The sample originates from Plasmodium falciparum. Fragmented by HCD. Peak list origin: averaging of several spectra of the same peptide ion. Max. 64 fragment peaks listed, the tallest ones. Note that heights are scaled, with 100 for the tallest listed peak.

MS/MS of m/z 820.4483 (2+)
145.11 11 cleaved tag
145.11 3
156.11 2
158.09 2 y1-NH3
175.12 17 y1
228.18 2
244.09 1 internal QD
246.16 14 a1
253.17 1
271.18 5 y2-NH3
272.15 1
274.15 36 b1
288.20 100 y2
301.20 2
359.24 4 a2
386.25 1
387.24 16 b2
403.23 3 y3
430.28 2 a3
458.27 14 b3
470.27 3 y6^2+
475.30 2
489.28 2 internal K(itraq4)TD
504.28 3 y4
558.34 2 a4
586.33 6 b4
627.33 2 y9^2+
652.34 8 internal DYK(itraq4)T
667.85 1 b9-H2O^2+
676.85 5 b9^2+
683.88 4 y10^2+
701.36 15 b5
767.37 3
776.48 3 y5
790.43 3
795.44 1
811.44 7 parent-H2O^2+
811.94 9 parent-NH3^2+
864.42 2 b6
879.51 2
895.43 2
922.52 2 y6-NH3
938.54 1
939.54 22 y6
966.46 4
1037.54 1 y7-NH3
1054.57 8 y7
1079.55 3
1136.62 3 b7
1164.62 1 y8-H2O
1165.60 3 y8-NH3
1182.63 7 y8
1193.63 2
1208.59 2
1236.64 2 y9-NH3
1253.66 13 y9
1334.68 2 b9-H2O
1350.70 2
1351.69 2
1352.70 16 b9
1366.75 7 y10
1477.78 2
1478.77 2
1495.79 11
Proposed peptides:
  (itraq4)-EIAQDYK(itraq4)TDLR, probability 99%
PTMs: an iTRAQ 4-plex tag on the N-terminus and an iTRAQ 4-plex tag on K7
Elemental formula: C66[13C]6H118N18[15N]2O23
Monoisotopic mass: 1638.8821 Da
Share of listed intensity explained: 87%